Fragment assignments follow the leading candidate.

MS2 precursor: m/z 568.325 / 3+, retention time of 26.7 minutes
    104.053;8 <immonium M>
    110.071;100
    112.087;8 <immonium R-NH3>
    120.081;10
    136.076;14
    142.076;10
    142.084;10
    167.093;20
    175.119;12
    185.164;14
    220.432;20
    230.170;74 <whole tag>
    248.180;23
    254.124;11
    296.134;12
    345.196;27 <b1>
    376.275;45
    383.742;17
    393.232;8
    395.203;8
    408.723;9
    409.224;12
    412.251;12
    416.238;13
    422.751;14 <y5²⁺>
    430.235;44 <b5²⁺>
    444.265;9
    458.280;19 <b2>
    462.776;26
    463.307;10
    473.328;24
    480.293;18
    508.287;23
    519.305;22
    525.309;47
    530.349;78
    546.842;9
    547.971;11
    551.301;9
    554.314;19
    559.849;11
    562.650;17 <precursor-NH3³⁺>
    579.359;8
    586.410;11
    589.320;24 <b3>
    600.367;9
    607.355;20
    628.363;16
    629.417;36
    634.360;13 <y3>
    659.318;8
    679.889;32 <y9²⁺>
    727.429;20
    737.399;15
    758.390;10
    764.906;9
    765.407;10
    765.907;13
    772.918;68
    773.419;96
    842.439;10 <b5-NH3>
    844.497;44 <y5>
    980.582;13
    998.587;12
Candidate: (tmt)-DLMNRPLK(tmt)EE (0.98)
PTMs: a TMT 6/10/11-plex tag on the N-terminus and a TMT 6/10/11-plex tag on K8
Theoretical neutral mass: 1701.9489 Da
Explained intensity: 24%
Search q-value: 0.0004
Species: Oceanidesulfovibrio marinus
Order not fixed by the main ion series: N4-R5, P6-L7, K8-E10

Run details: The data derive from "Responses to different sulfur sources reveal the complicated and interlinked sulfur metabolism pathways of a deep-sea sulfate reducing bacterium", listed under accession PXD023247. Derived from Oceanidesulfovibrio marinus. Experimental condition: run type: fraction series; strain: CS1; material: cells. The protein sample was treated with trypsin for digestion. Run on Q Exactive Plus, fragmented with HCD.